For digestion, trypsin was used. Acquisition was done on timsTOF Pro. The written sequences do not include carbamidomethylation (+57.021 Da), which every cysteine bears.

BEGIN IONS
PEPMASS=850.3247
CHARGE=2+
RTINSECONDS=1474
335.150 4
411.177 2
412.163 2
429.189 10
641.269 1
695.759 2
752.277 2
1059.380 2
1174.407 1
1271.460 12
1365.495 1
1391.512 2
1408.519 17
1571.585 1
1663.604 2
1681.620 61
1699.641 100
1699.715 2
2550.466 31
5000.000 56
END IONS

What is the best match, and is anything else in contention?
QYHPDCFACADCR
Reliability: very high, 99%

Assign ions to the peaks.
335.150 y2; 411.177 b3-H2O; 412.163 b3-NH3; 429.189 b3; 641.269 b5; 695.759 y11-H2O++; 752.277 y6; 1059.380 y8; 1174.407 y9; 1271.460 y10; 1365.495 b11; 1408.519 y11; 1571.585 y12; 1699.641 precursor

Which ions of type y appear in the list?
y2, y6, y8, y9, y10, y11 and y12.

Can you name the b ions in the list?
b3, b5 and b11.

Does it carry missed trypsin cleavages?
Missed cleavages: none.